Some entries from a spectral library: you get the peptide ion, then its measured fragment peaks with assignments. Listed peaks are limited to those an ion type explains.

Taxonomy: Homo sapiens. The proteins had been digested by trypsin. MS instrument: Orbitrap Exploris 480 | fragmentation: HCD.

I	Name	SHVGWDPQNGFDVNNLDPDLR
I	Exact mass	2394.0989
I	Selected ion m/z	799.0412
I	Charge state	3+
(225.098,28) (b2)
(288.203,64) (y2)
(324.167,29) (b3)
(500.281,100) (y4)
(539.742,14) (b10^2)
(615.310,37) (y5)
(659.277,26) (int. PQNGFD)
(682.293,92) (b6)
(728.399,24) (y6)
(842.448,47) (y7)
(907.400,24) (b8)
(956.475,73) (y8)
(1170.579,28) (y10)
Match probability: 0.99

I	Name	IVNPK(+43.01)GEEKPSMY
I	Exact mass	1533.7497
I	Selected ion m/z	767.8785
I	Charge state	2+
(136.076,8) (imm(Y))
(182.081,9) (y1)
(185.163,32) (a2)
(213.158,43) (b2)
(327.201,30) (b3)
(383.204,6) (int. NPK(+43.01))
(497.202,21) (y4)
(596.267,22) (y10-NH3^2)
(604.781,100) (y10^2)
(652.804,5) (y11-H2O^2)
(653.291,17) (y11-NH3^2)
(661.803,21) (y11^2)
(712.354,13) (int. PK(+43.01)GEEK)
(754.337,9) (y6)
(940.403,44) (y8)
(1111.516,5) (y9)
(1191.527,14) (y10-NH3)
(1208.559,35) (y10)
(1305.584,7) (y11-NH3)
(1322.591,9) (y11)
Match probability: 0.90

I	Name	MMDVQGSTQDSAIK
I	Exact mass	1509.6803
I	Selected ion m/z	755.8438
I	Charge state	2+
(129.102,5) (y1-H2O)
(130.086,3) (y1-NH3)
(147.112,9) (y1)
(187.108,11) (int. DV-CO)
(215.103,6) (int. DV)
(228.134,5) (int. VQ)
(235.092,33) (a2)
(247.073,8) (int. MD)
(260.196,4) (y2)
(263.087,25) (b2)
(331.234,4) (y3)
(343.160,6) (int. DVQ)
(346.141,7) (int. MDV)
(378.113,89) (b3)
(418.265,11) (y4)
(449.186,26) (a4)
(474.198,6) (int. MDVQ)
(477.181,18) (b4)
(508.752,6) (y10-H2O^2)
(517.761,5) (y10^2)
(533.290,8) (y5)
(605.243,5) (b5)
(661.352,6) (y6)
(762.394,14) (y7)
(849.425,17) (y8)
(888.433,6) (y9-H2O)
(906.448,100) (y9)
(1016.495,9) (y10-H2O)
(1017.480,42) (y10-NH3)
(1034.507,57) (y10)
(1133.572,20) (y11)
(1231.572,5) (y12-NH3)
(1248.601,41) (y12)
(1379.649,4) (y13)
Match probability: 0.99